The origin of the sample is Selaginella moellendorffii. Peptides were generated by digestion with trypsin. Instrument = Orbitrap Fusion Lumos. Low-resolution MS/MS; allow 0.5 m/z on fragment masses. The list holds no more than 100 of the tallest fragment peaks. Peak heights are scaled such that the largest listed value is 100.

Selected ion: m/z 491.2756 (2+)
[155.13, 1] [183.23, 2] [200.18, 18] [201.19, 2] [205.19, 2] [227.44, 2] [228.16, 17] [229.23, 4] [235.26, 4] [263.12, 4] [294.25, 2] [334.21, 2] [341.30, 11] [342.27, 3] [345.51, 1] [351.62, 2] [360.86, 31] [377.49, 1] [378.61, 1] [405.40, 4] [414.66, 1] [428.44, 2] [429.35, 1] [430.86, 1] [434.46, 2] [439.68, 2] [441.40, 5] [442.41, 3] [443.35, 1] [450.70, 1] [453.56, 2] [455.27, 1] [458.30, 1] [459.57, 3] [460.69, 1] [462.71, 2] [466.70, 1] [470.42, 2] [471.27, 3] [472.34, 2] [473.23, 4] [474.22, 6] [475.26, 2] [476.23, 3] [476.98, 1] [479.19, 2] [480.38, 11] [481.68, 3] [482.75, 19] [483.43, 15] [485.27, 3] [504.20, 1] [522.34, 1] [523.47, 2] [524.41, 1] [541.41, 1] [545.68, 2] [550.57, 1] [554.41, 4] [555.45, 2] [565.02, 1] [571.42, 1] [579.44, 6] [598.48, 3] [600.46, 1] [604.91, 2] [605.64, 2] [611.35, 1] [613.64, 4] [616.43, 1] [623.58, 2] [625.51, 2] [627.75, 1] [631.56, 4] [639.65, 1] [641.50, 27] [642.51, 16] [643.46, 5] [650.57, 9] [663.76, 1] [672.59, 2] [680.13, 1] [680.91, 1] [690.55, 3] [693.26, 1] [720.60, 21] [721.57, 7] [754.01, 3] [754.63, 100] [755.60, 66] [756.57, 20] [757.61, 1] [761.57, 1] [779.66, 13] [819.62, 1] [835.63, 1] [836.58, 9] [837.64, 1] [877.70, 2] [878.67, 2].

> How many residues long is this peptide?
The peptide has 8 residues.

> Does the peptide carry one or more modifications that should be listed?
Yes, list oxidation on M7.

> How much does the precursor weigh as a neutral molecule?
With 1.00728 as the proton mass, (m/z − 1.00728) × 2 = 980.537 Da.

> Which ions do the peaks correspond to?
441.40 is y3 | 554.41 is y4 | 641.50 is y5 | 754.63 is y6 | 228.16 is b2 | 341.30 is b3 | 523.47 is b5-18 | 200.18 is a2 | 482.75 is prec-18^2+ | 555.45 is y4 isotope

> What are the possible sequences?
NIISLFM(ox)K
Assignment confidence: 99%

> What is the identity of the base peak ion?
Identity of m/z 754.63: y6 - the last 6 residues (ISLFMK), charge 1+.

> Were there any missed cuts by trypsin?
The peptide contains none.

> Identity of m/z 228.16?
The peak at m/z 228.16 is the ion b2, which here means the first 2 residues (NI), charge 1+.

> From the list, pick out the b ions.
b2 and b3.